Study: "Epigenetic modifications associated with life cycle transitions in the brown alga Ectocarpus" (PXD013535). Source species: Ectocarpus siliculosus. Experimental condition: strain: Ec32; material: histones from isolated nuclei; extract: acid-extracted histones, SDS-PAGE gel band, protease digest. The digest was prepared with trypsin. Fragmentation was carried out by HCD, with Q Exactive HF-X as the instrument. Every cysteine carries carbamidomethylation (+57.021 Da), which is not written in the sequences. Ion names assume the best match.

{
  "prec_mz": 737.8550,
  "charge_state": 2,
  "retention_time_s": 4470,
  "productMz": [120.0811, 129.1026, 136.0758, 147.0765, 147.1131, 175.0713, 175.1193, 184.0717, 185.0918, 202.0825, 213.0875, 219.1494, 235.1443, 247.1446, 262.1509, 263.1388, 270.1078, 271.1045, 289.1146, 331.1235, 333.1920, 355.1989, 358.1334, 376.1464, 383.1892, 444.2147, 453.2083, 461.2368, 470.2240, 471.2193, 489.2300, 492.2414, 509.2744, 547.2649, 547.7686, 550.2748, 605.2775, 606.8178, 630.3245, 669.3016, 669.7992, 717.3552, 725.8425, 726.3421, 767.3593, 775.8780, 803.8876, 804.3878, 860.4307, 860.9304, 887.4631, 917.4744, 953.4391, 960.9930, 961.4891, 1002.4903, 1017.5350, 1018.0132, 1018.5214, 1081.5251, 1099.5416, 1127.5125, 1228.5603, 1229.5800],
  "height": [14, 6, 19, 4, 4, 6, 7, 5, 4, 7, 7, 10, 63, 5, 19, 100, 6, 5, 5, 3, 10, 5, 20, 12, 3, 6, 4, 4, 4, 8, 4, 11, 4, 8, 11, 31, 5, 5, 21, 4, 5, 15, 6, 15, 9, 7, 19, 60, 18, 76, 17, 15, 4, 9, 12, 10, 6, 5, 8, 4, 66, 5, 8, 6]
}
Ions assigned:
y1 175.1193
y2 262.1509
y10 1127.5125
y11 1228.5603
b2 247.1446
a2 219.1494
immonium F 120.0811
Peptide call: VFTGGDFNFDLSR, probability 0.90
Modifications: none
Formula: C67H95N17O21
Bonds covered: 4 of 12
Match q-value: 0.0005
Order not shown by the fragments: V1-F2, G4-L11
Probably co-isolated: SSNSILGVLEDVSSRGDTESR/3 at m/z 736.70, with b2 175.0713, b3 289.1146, b4 376.1464, b5 489.2300, y4 492.2414